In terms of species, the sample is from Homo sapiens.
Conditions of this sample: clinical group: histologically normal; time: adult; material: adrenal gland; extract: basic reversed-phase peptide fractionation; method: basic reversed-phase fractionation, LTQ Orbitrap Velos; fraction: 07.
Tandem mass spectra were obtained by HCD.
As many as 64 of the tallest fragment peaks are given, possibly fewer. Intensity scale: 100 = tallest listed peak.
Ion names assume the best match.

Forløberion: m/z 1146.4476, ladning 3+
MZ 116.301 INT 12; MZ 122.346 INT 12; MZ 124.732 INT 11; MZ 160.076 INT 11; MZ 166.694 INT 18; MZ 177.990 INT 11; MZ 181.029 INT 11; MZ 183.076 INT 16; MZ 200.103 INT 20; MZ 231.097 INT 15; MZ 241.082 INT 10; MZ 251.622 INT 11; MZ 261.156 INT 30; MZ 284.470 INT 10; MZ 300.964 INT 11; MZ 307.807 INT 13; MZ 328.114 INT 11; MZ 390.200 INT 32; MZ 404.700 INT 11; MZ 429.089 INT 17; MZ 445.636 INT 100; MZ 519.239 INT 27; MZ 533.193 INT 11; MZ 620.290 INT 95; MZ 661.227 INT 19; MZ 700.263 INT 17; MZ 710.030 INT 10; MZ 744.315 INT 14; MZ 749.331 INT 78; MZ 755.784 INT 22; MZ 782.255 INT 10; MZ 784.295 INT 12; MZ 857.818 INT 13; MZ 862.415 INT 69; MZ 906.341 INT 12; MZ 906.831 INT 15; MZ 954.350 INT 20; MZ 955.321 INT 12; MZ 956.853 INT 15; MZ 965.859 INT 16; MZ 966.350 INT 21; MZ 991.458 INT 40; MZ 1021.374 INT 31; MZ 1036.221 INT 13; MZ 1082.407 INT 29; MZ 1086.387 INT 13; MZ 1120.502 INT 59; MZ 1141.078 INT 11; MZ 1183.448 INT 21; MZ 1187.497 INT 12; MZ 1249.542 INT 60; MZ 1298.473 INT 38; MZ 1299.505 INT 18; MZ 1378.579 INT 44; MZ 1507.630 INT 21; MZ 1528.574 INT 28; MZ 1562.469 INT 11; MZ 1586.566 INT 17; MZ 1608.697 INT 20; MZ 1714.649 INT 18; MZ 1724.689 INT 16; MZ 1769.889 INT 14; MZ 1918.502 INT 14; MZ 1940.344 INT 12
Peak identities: 261.156 [y2 +NK], 390.200 [y3 +E], 519.239 [y4 +E], 620.290 [y5 +T], 749.331 [y6 +E], 862.415 [y7 +L], 991.458 [y8 +E], 1120.502 [y9 +E], 1249.542 [y10 +E], 1378.579 [y11 +E], 1507.630 [y12 +E], 200.103 [b2 +AQ], 954.350 [b8], 1082.407 [b9 +Q], 1183.448 [b10 +T], 1298.473 [b11 +D], 700.263 [b12^2 +T], 1528.574 [b13 +E], 1714.649 [b15 +GE], 857.818 [b15^2], 965.859 [b17^2 +DT], 183.076 [b2-NH3], 533.193 [b9-NH3^2], 755.784 [b13-H2O^2], 784.295 [b14-H2O^2], 906.831 [b16-NH3^2], 956.853 [b17-H2O^2], 1021.374 [b18-H2O^2], 1086.387 [b19-NH3^2], 231.097 [int TE]
What it could be:
  AQEEDHEDQTDTEGEDTEEEEELETEENK [almost certain, 99%]
Molecular formula: C134H201N35O71
Error: +0.5 ppm
Protein match: Perilipin-1 (PLIN1, O60240)
Taxon: Homo sapiens
Order not shown by the fragments: A1-Q2, E3-D8, G14-E15, D16-T17, N28-K29